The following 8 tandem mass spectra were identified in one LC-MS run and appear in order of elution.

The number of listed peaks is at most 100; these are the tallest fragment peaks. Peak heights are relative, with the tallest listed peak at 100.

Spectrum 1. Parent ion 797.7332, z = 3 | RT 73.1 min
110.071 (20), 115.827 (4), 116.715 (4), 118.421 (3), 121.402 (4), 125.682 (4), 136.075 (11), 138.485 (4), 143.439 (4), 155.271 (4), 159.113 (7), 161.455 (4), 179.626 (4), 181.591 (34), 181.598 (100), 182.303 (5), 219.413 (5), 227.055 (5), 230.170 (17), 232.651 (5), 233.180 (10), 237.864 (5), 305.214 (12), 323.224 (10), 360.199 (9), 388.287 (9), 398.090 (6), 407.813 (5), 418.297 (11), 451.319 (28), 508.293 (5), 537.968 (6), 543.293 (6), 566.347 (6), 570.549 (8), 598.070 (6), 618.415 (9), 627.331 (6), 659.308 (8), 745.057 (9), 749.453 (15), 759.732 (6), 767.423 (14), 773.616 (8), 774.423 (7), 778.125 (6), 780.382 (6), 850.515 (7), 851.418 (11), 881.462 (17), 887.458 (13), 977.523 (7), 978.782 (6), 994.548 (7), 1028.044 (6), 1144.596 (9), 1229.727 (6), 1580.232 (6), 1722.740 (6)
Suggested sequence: (+304.21)-LSIMTS(+79.97)ENHLNNSDK(+304.21)
Reliability: good, 90%
Other candidates: (+304.21)-LSIMT(+79.97)SENHLNNSDK(+304.21) (speculative, 5%)
The peaks do not settle the modification site.
Chemical formula: C85[13C]14H166N23[15N]4O36PS | Mass error: -0.9 ppm | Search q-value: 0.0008 | Protein: Fermitin family homolog 2 (Fermt2, Q8CIB5) | Residues: 327-341 | Organism: Mus musculus
Peak assignments, assuming the first: 451.319 is y1, 110.071 is H immonium, 881.462 is y5, 749.453 is b4, 767.423 is y4, 305.214 is cleaved tag, 418.297 is b1, 618.415 is b3, 977.523 is y6-NH3, 994.548 is y6, 850.515 is b5, 566.347 is y2

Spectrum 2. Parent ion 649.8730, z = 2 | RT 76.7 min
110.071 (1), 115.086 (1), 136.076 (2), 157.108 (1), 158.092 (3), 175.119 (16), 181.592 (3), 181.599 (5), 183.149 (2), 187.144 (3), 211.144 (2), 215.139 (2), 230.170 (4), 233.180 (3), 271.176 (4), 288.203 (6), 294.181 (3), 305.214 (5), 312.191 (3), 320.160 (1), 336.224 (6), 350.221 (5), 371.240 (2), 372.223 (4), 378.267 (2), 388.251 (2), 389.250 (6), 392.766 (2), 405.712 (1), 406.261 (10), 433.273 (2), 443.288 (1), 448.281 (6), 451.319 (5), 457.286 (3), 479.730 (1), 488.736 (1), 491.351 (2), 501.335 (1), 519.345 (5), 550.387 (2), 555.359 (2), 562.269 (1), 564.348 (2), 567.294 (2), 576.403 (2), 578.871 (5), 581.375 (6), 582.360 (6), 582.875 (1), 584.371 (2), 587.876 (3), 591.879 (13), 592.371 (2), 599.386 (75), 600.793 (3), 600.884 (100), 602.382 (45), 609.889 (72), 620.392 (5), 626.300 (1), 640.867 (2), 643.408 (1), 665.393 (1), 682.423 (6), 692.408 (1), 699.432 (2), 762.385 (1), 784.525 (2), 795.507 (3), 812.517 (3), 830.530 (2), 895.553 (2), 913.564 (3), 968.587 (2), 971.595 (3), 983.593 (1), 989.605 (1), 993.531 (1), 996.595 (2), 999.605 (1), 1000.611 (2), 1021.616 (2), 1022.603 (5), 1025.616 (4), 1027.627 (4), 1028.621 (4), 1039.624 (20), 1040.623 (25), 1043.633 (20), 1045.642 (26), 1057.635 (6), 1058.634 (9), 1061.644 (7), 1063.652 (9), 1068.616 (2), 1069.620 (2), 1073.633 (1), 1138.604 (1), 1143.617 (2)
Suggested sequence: (+304.21)-TLT(+79.97)PLTLR
Reliability: firm, 99%
Chemical formula: C49[13C]7H101N12[15N]2O18P | Mass error: -1.3 ppm | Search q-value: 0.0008 | Protein: Ankyrin-1 (Ank1, Q02357) | Residues: 1374-1381 | Organism: Mus musculus
Peak assignments: 600.884 is precursor-H3PO4(2+), 599.386 is y5, 602.382 is b3-H3PO4, 175.119 is y1, 406.261 is b1, 582.360 is y5-NH3, 389.250 is y3, 581.375 is y5-H2O, 288.203 is y2, 682.423 is y6-H3PO4, 519.345 is b2, 305.214 is cleaved tag, 372.223 is y3-NH3, 271.176 is y2-NH3, 312.191 is internal PLT, 812.517 is b5-H3PO4, 795.507 is y7-H3PO4, 187.144 is internal LT-CO, 158.092 is y1-NH3, 294.181 is internal PLT-H2O, 913.564 is b6-H3PO4, 215.139 is internal LT, 640.867 is precursor-H2O(2+), 211.144 is internal PL, 371.240 is y3-H2O, 378.267 is a1, 491.351 is a2, 183.149 is internal PL-CO, 699.432 is b4-H3PO4, 501.335 is b2-H2O, 157.108 is y1-H2O, 993.531 is b6-H2O, 762.385 is y6-H2O

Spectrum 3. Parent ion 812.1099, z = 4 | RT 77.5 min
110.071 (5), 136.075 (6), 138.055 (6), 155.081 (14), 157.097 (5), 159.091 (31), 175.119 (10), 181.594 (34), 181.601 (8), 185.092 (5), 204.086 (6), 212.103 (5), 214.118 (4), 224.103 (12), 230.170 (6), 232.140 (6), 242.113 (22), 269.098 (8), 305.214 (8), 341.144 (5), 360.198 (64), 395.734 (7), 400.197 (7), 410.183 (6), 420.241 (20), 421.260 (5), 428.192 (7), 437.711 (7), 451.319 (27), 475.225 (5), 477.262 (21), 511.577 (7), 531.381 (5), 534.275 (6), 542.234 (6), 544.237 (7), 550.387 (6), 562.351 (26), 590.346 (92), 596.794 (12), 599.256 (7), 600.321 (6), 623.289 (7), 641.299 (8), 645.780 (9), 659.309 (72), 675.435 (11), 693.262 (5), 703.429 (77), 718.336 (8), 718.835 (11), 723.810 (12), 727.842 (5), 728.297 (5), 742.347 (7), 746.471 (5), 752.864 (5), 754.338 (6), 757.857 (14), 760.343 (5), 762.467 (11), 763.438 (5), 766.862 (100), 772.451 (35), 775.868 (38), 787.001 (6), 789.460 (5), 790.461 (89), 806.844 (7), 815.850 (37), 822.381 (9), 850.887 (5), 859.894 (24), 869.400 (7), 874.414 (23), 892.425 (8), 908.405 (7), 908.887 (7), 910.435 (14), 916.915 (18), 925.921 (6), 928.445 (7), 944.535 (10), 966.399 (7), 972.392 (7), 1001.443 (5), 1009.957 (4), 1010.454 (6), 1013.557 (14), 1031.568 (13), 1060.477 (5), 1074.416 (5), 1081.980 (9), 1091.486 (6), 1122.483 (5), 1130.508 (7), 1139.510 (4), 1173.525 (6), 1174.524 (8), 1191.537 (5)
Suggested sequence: (+304.21)-DGLLSPGSWNGEPGGEGS(+79.97)RPAT(+79.97)PSDGAGR
Reliability: good, 95%
Chemical formula: C123[13C]7H204N38[15N]2O53P2 | Mass error: -1.3 ppm | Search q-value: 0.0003 | Protein: Junctophilin-2 (Jph2, Q9ET78) | Residues: 497-525 | Organism: Mus musculus
Peak assignments: 590.346 is b3, 790.461 is b5, 703.429 is b4, 659.309 is y7, 360.198 is y4, 815.850 is y17-H3PO4(2+), 772.451 is b5-H2O, 159.091 is W immonium, 562.351 is a3, 242.113 is internal SPG, 477.262 is b2, 420.241 is b1, 155.081 is internal PG, 910.435 is y10-H3PO4, 1013.557 is b8-H2O, 1031.568 is b8, 224.103 is internal SPG-H2O, 675.435 is a4, 762.467 is a5, 944.535 is b7, 175.119 is y1, 645.780 is y13-H3PO4(2+), 305.214 is cleaved tag, 641.299 is y7-H2O, 599.256 is internal PGSWNG, 428.192 is internal PGSW, 742.347 is y8-H3PO4, 908.887 is y19-H3PO4(2+), 542.234 is internal PGSWN, 232.140 is y2, 475.225 is y5, 157.097 is internal SP-CO, 185.092 is internal SP, 341.144 is internal GEPG, 212.103 is internal PGG

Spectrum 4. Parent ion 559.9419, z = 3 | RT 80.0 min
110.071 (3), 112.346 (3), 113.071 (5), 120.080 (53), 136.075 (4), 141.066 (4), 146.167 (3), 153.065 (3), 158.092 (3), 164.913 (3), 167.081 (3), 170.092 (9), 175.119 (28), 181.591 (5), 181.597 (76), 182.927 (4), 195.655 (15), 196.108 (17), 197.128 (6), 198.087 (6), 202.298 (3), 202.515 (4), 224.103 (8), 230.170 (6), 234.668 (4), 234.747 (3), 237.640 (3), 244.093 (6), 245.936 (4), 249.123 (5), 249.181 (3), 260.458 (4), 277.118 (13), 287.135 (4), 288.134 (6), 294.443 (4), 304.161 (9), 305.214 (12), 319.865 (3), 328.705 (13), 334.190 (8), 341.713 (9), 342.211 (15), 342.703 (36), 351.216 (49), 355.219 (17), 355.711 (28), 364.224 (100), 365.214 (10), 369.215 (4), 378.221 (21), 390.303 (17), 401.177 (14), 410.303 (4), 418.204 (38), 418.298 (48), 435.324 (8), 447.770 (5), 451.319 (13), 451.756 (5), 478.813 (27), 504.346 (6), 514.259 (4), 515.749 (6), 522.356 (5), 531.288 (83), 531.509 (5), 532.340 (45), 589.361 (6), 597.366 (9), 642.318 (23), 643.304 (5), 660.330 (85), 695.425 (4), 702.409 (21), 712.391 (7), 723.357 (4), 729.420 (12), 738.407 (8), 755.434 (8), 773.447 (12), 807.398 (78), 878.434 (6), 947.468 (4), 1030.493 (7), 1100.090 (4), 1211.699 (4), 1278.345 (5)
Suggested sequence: (+304.21)-INTS(+79.97)AFELNER
Reliability: good, 85%
Other candidates: (+304.21)-INT(+79.97)SAFELNER (speculative, 15%)
The peaks do not settle the modification site.
Chemical formula: C63[13C]7H114N17[15N]2O26P | Mass error: -3.4 ppm | Protein: Titin (Ttn, A2ASS6) | Residues: 33125-33135 | Organism: Mus musculus
Peak assignments, assuming the first: 660.330 is y5, 531.288 is y4, 807.398 is y6, 120.080 is F immonium, 418.298 is b1, 532.340 is b2, 418.204 is y3, 175.119 is y1, 642.318 is y5-H2O, 702.409 is b4-H3PO4, 390.303 is a1, 401.177 is y3-NH3, 277.118 is internal FE, 773.447 is b5-H3PO4, 305.214 is cleaved tag, 304.161 is y2, 244.093 is internal NE, 878.434 is y7, 504.346 is a2, 249.123 is internal FE-CO, 643.304 is y5-NH3, 287.135 is y2-NH3, 514.259 is y4-NH3, 158.092 is y1-NH3

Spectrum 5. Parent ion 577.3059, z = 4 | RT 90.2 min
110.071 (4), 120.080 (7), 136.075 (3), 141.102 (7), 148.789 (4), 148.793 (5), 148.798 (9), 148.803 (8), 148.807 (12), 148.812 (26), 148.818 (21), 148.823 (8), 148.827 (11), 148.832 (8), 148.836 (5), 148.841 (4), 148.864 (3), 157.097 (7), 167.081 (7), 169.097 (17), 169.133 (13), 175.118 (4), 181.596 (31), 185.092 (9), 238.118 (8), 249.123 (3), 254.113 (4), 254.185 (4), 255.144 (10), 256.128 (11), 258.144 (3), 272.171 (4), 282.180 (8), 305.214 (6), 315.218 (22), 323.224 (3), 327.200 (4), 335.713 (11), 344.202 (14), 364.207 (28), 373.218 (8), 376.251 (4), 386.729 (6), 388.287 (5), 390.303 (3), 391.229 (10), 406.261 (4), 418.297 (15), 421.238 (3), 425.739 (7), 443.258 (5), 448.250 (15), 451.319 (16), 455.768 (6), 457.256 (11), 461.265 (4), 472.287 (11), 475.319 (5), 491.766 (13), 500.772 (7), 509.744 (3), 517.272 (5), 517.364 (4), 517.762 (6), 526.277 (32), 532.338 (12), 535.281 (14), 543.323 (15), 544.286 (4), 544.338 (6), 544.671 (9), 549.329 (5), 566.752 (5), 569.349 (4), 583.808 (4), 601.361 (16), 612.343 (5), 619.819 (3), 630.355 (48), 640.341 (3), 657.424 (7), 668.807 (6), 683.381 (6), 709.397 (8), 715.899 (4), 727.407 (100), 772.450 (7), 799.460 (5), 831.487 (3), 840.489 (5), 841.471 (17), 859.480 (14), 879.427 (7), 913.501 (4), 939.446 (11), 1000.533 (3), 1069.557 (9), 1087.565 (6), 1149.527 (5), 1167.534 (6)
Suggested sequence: (+304.21)-LNS(+79.97)PTNSSPALLPSAVTPR
Reliability: firm, 98%
Chemical formula: C91[13C]7H166N25[15N]2O34P | Mass error: -2.5 ppm | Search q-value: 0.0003 | Protein: Regulator of cell cycle RGCC (Rgcc, Q9DBX1) | Residues: 95-113 | Organism: Mus musculus
Peak assignments: 727.407 is y7, 630.355 is y6, 364.207 is y7(2+), 601.361 is b3-H3PO4, 418.297 is b1, 543.323 is y5, 532.338 is b2, 472.287 is y4, 256.128 is internal SPA, 255.144 is y2-NH3, 282.180 is internal PAL, 709.397 is y7-H2O, 238.118 is internal SPA-H2O, 373.218 is y3, 879.427 is b5-H2O, 1087.565 is b8-H3PO4, 1167.534 is b8-H2O, 305.214 is cleaved tag, 799.460 is b5-H3PO4, 840.489 is y8, 612.343 is y6-H2O, 913.501 is b6-H3PO4, 272.171 is y2, 175.118 is y1, 390.303 is a1, 258.144 is internal SAV, 1000.533 is b7-H3PO4

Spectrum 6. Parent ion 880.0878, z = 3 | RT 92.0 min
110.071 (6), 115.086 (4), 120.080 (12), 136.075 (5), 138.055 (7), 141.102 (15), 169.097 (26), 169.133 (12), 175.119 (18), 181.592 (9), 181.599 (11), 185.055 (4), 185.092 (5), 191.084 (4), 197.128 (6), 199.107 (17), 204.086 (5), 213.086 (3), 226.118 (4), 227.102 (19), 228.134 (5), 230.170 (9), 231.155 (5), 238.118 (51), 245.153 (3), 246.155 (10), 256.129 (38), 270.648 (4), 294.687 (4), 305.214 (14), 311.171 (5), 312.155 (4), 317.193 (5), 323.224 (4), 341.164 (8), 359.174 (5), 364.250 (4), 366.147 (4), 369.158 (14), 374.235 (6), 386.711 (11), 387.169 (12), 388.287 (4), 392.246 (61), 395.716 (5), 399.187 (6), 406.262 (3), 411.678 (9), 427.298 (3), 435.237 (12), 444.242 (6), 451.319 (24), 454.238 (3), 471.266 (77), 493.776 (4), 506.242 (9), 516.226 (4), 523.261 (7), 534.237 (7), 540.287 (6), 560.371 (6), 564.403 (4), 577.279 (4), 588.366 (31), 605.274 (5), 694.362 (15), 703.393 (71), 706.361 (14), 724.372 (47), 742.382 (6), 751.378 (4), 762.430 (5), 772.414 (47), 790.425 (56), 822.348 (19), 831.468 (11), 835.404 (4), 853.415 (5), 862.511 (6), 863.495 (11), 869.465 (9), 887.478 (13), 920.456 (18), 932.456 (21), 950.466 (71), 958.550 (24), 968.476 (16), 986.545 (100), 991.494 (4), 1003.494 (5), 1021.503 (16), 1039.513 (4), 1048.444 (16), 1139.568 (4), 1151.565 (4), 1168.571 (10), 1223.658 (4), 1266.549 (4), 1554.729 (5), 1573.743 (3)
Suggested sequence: (+304.21)-SPVDSPVPASMFAPEPSS(+79.97)PGAAR
Reliability: firm, 98%
Chemical formula: C106[13C]7H178N27[15N]2O39PS | Mass error: -2.1 ppm | Protein: GTP-binding protein 1 (Gtpbp1, O08582) | Residues: 8-30 | Organism: Mus musculus
Peak assignments: 986.545 is b7, 471.266 is y5, 703.393 is b4, 950.466 is y10-H3PO4, 392.246 is b1, 790.425 is b5, 238.118 is internal PAS-H2O, 724.372 is y8-H3PO4, 772.414 is b5-H2O, 256.129 is internal PAS, 588.366 is b3, 169.097 is internal PA, 958.550 is a7, 227.102 is internal PE, 822.348 is y8, 175.119 is y1, 199.107 is internal PE-CO, 1048.444 is y10, 1021.503 is y11-H3PO4, 141.102 is internal PA-CO, 305.214 is cleaved tag, 887.478 is b6, 120.080 is F immonium, 387.169 is internal PASM, 169.133 is internal PV-CO, 1168.571 is y12-H3PO4, 246.155 is y2, 869.465 is b6-H2O, 411.678 is y8(2+), 534.237 is internal PASMF, 560.371 is a3, 197.128 is internal PV, 540.287 is y6-H3PO4, 399.187 is internal PVDS, 762.430 is a5, 317.193 is y3, 605.274 is internal PASMFA, 853.415 is y9-H3PO4, 1554.729 is y16-H3PO4, 185.092 is internal SP, 1223.658 is b10-H2O, 270.648 is y6-H3PO4(2+), 366.147 is internal SMF, 364.250 is a1, 1266.549 is y12, 226.118 is internal PGA, 312.155 is internal PVD, 454.238 is y5-NH3

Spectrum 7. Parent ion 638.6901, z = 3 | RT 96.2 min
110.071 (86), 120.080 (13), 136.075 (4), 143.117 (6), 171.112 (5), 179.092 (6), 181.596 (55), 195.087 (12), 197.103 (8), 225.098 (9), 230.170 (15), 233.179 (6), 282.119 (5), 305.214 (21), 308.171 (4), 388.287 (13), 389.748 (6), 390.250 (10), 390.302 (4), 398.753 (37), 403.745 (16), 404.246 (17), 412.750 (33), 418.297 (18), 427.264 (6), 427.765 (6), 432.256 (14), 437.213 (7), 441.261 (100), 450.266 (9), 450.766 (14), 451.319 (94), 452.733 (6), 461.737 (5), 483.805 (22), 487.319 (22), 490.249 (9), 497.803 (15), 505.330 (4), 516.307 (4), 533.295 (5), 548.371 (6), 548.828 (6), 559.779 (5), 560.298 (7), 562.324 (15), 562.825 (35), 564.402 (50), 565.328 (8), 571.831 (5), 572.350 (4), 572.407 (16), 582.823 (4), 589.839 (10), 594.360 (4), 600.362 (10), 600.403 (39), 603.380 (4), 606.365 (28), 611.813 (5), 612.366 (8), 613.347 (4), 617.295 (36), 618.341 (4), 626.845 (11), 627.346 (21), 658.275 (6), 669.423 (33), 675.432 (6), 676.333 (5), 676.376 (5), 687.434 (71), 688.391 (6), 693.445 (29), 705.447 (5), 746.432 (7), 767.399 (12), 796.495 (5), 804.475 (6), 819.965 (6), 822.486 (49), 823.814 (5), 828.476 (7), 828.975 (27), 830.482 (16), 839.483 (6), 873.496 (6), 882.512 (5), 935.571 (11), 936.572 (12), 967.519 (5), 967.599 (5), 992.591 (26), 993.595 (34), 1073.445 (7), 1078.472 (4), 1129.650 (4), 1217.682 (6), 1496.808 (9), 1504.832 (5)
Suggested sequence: (+304.21)-LS(+79.97)ISHGLEELK(+304.21)
Reliability: good, 90%
Other candidates: (+304.21)-LSIS(+79.97)HGLEELK(+304.21) (speculative, 5%)
The peaks do not settle the modification site.
Chemical formula: C70[13C]14H143N16[15N]4O27P | Mass error: -1.9 ppm | Protein: Alpha-protein kinase 2 (Alpk2, Q91ZB0) | Residues: 1591-1601 | Organism: Mus musculus
Peak assignments, assuming the first: 441.261 is b6-H3PO4(2+), 451.319 is y1, 110.071 is H immonium, 687.434 is b4-H3PO4, 564.402 is y2, 822.486 is y4, 600.403 is b3-H3PO4, 412.750 is b5-H3PO4(2+), 693.445 is y3, 992.591 is y6, 487.319 is b2-H3PO4, 305.214 is cleaved tag, 418.297 is b1, 497.803 is b7-H3PO4(2+), 562.324 is b8-H3PO4(2+), 936.572 is y5 iso1, 195.087 is internal HG, 767.399 is b4-H2O, 935.571 is y5, 626.845 is b9-H3PO4(2+), 225.098 is internal SH, 490.249 is b6(2+), 565.328 is y7(2+), 197.103 is internal SH-CO, 437.213 is internal HGLE, 675.432 is y3-H2O, 804.475 is y4-H2O, 143.117 is internal GL-CO, 452.733 is b5-H2O(2+), 171.112 is internal GL, 461.737 is b5(2+), 282.119 is internal SHG, 390.302 is a1, 1129.650 is y7, 308.171 is internal HGL

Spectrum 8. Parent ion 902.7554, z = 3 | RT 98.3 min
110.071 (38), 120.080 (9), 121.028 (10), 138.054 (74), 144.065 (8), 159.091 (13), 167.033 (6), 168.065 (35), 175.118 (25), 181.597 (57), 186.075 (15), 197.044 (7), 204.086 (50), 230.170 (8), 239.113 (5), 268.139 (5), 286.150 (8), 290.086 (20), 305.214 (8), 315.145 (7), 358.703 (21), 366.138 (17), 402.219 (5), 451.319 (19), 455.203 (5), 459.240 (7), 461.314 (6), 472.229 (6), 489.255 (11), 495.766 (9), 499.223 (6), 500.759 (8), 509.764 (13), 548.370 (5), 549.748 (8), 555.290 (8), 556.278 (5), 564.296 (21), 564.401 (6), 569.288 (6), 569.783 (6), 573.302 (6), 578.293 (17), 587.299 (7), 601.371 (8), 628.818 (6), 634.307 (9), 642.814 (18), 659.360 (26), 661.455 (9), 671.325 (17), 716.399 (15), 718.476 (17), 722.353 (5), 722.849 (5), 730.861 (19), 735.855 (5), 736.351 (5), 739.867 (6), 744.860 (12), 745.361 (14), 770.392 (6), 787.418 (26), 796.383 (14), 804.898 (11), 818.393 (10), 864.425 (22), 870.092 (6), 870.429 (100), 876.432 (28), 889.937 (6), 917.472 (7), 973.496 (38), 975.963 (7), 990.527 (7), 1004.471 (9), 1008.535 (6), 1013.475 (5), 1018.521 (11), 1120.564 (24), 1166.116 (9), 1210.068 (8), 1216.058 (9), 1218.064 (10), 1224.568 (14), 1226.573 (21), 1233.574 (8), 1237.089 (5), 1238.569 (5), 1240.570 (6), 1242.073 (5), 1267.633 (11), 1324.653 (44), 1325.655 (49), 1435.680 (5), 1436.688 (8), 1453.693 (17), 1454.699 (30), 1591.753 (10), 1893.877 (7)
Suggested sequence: (+304.21)-RAS(+79.97)DSNTHEGFFWQGLWQR
Reliability: firm, 99%
Chemical formula: C112[13C]7H170N33[15N]2O36P | Mass error: -0.6 ppm | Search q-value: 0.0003 | Protein: F-box only protein 6 (Fbxo6, Q9QZN4) | Residues: 274-292 | Organism: Mus musculus
Peak assignments: 1325.655 is y10 iso1, 1324.653 is y10, 110.071 is H immonium, 973.496 is y7, 1454.699 is y11 iso1, 659.360 is y5, 787.418 is y6, 175.118 is y1, 1120.564 is y8, 358.703 is b4-H3PO4(2+), 642.814 is b9-H3PO4(2+), 671.325 is b10-H3PO4(2+), 1453.693 is y11, 578.293 is b8-H3PO4(2+), 716.399 is b4-H3PO4, 745.361 is b11-H3PO4(2+) iso1, 159.091 is W immonium, 509.764 is b7-H3PO4(2+), 744.860 is b11-H3PO4(2+), 1267.633 is y9, 1018.521 is b7-H3PO4, 489.255 is y3, 818.393 is b12-H3PO4(2+), 120.080 is F immonium, 1436.688 is y11-H2O iso1, 286.150 is y2-NH3, 305.214 is cleaved tag, 601.371 is b3-H3PO4, 549.748 is b7-H2O(2+), 917.472 is b6-H3PO4, 459.240 is b6-H3PO4(2+), 472.229 is y3-NH3, 870.092 is precursor-H3PO4(3+), 770.392 is y6-NH3, 461.314 is b1, 499.223 is b6-H2O(2+), 1435.680 is y11-H2O, 402.219 is b5-H3PO4(2+)

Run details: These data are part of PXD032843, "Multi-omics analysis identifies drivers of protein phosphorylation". Sample: Mus musculus. Conditions of this sample: strain: Collaborative Cross strains (mixed in multiplex); material: heart; treatment: fasted 6 hours; extract: Fe-NTA phosphopeptide enrichment; multiplexed samples: male and female mice of 58 Collaborative Cross strains plus pooled reference. Peptides were generated by digestion with trypsin. Fragmentation technique: HCD.